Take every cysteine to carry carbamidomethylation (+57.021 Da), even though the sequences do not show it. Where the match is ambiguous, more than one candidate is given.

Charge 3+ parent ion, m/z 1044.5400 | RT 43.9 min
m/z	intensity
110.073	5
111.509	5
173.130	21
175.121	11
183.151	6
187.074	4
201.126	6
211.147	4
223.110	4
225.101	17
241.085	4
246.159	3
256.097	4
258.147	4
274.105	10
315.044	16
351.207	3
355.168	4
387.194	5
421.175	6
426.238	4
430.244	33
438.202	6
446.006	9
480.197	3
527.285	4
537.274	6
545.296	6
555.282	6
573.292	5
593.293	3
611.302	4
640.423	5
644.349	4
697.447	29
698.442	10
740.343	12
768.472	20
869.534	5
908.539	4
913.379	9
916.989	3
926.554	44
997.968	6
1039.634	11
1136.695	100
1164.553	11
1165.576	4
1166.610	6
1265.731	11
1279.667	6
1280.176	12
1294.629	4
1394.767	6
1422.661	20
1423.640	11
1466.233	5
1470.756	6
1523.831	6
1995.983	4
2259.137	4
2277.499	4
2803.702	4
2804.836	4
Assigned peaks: 175.12 [y1 +R], 246.16 [y2 +A], 640.42 [y6], 697.45 [y7 +G], 768.47 [y8 +A], 869.53 [y9 +T], 926.55 [y10 +G], 1039.63 [y11 +L], 1136.70 [y12 +P], 1265.73 [y13 +E], 1394.77 [y14 +E], 1523.83 [y15 +E], 1995.98 [b17], 908.54 [y10-H2O], 1470.76 [b28-NH3^2], 173.13 [IS-CO internal], 183.15 [PL-CO internal], 201.13 [IS internal], 211.15 [PL internal], 225.10 [SH internal], 110.07 [immonium H]
Plausible peptides:
1. AQ[+0.9840]EQRLGIRISMSHEEEPLGTAGPLALAR (confidence 0.45)
2. AQEQ[+0.9840]RLGIRISMSHEEEPLGTAGPLALAR (confidence 0.35)
3. AQEQRLGIRISMSHEEEPLGTAGPLALAR via the M+1 peak (confidence 0.05)
From protein: Mannose-1-phosphate guanylyltransferase catalytic subunit beta (GMPPB, Q9Y5P6)
Taxon: Homo sapiens
Neutral mass: 3130.598 Da

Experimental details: The analysed material came from Homo sapiens. The peptides come from proteins digested with trypsin. Fragmentation was carried out by HCD.